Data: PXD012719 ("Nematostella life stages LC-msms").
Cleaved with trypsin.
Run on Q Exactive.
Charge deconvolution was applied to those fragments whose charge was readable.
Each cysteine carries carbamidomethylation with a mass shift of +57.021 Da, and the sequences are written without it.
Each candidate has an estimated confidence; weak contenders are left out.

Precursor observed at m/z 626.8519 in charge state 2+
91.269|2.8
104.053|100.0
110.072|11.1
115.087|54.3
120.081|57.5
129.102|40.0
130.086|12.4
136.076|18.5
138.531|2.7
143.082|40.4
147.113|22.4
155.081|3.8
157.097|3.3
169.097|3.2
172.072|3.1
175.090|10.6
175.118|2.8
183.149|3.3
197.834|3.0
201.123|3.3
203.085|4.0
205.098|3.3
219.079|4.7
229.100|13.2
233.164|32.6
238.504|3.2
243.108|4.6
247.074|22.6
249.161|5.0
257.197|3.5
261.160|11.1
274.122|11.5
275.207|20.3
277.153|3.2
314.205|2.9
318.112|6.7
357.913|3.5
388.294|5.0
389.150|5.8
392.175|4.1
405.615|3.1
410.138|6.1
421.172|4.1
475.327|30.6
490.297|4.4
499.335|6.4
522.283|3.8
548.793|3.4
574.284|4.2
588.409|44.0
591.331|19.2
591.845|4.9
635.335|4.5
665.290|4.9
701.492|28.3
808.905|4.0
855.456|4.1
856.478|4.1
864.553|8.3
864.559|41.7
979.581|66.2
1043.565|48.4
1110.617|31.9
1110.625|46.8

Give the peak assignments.
147.113 y1 +K, 275.207 y2 +K, 388.294 y3 +I, 475.327 y4 +S, 588.409 y5 +L, 701.492 y6 +I, 864.553 y7 +Y, 979.581 y8 +D, 490.297 y8(2+), 1110.625 y9 +M, 591.331 y10(2+) +A, 143.082 b2 +AA, 274.122 b3 +M, 389.150 b4 +D, 665.290 b6 +YI, 129.102 y1-18, 130.086 y1-17, 257.197 y2-18, 115.087 a2, 175.090 int AM-28, 201.123 int LS, 203.085 int AM, 219.079 int MD-28, 247.074 int MD, 249.161 int YI-28, 277.153 int YI, 314.205 int ILS, 318.112 int AMD, 410.138 int MDY, 104.053 immonium M, 136.076 immonium Y

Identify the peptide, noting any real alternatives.
AAMDYILSIKK
How sure: 99%
Also possible: none in contention